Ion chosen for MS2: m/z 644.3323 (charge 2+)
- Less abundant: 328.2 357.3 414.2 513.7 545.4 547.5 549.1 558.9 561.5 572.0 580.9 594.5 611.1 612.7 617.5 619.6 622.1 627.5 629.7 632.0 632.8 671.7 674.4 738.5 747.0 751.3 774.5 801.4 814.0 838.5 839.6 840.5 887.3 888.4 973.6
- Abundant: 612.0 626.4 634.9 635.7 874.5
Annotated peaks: none made
Possible sequences: unassigned

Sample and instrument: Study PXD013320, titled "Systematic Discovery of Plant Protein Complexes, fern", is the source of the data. The sample was prepared from Ceratopteris richardii. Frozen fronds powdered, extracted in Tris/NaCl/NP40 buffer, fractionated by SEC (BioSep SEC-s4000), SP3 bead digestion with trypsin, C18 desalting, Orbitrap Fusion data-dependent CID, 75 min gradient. Recorded for this sample: run type: fraction series; material: frond extract; extract: native extract, size exclusion chromatography. Digestion was done with trypsin. Measurements were performed with Orbitrap Fusion as the instrument. The fragment scans are low resolution (about ±0.5 m/z).